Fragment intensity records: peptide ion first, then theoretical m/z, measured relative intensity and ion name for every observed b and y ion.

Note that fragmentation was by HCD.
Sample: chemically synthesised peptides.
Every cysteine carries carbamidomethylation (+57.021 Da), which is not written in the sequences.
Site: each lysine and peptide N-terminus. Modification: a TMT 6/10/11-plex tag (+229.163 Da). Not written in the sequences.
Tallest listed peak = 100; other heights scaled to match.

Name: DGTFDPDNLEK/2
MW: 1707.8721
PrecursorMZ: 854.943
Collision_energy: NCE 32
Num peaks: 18
345.197 15 b1
376.276 23 y1
402.219 4 b2
503.266 10 b3
505.318 11 y2
618.402 5 y3
650.335 8 b4
732.445 24 y4
765.362 100 b5
847.472 2 y5
944.525 79 y6
977.441 16 b7
1059.552 5 y7
1091.484 5 b8
1204.568 3 b9
1206.620 3 y8
1333.611 6 b10
1364.690 6 y10

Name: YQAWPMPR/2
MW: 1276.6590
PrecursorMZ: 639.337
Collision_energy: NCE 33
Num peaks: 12
175.119 27 y1
272.172 32 y2
393.234 43 b1
500.265 47 y4
521.292 35 b2
592.329 72 b3
686.344 23 y5
757.381 19 y6
778.409 100 b4
875.461 8 b5
885.440 43 y7
1006.502 50 b6

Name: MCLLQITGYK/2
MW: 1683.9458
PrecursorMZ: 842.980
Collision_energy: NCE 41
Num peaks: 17
361.211 48 b1
376.276 41 y1
521.241 100 b2
539.339 14 y2
596.361 33 y3
634.325 68 b3
697.408 40 y4
747.409 59 b4
810.492 18 y5
875.468 57 b5
938.551 11 y6
988.552 11 b6
1051.635 6 y7
1089.600 4 b7
1146.621 3 b8
1164.719 2 y8
1324.750 3 y9

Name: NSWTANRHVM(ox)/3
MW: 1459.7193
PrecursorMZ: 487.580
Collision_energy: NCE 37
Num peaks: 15
166.053 61 y1
265.122 16 y2
344.213 27 b1
402.181 7 y3
431.245 93 b2
530.280 100 b7++
598.810 95 b8++
617.324 43 b3
648.344 9 b9++
672.325 19 y5
718.372 18 b4
743.362 26 y6
789.409 10 b5
844.409 14 y7
1059.553 6 b7

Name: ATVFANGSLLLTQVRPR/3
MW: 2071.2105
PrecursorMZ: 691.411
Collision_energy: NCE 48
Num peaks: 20
175.119 19 y1
264.174 3 y4++
272.172 31 y2
301.207 28 b1
402.255 63 b2
428.273 3 y3
435.269 3 y7++
501.323 100 b3
527.341 6 y4
648.392 98 b4
655.400 5 y5
712.920 2 y13++
719.429 52 b5
756.448 10 y6
833.472 12 b6
869.532 7 y7
890.493 16 b7
977.525 18 b8
982.616 4 y8
1090.609 3 b9

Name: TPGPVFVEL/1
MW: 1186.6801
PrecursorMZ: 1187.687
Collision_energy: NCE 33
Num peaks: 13
261.145 2 y2
331.218 100 b1
428.271 2 b2
485.292 29 b3
507.281 2 y4
582.345 3 b4
681.413 37 b5
703.403 8 y6
760.424 1 y7
828.482 40 b6
857.477 68 y8
927.550 21 b7
1056.593 17 b8

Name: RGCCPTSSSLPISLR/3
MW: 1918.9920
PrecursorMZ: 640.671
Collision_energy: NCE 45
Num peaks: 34
175.119 100 y1
193.639 9 b1++
222.150 8 b2++
288.203 13 y2
293.190 6 y5++
302.165 22 b3++
375.235 34 y3
382.181 25 b4++
386.271 12 b1
393.248 12 y7++
430.707 16 b5++
443.293 22 b2
481.231 26 b6++
488.319 28 y4
524.747 23 b7++
568.263 20 b8++
585.372 98 y5
603.323 19 b3
611.779 32 b9++
668.321 8 b10++
698.456 13 y6
763.354 5 b4
785.488 19 y7
872.520 23 y8
959.552 31 y9
961.455 4 b6
1048.487 2 b7
1060.600 14 y10
1135.519 3 b8
1157.652 14 y11
1222.551 9 b9
1317.683 2 y12
1335.635 2 b10
1534.735 2 y14

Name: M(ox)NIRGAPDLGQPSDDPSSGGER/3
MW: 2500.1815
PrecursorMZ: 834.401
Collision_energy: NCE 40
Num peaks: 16
175.119 11 y1
418.204 2 y4
505.237 2 y5
550.790 4 b8++
552.234 2 y11++
592.269 2 y6
604.333 3 b3
689.321 100 y7
699.872 2 b11++
804.348 9 y8
919.375 3 y9
1006.407 6 y10
1062.999 1 y21++
1103.460 14 y11
1288.540 1 y13
1401.624 4 y14

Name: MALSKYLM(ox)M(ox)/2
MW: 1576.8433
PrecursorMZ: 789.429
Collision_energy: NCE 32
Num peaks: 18
166.053 5 y1
313.089 7 y2
361.211 22 b1
426.173 1 y3
432.248 23 b2
495.315 22 b5++
545.332 20 b3
576.846 40 b6++
632.364 11 b4
633.388 100 b7++
706.906 42 b8++
946.494 2 y5
989.622 8 b5
1033.526 5 y6
1146.610 4 y7
1152.685 10 b6
1217.647 6 y8
1265.769 7 b7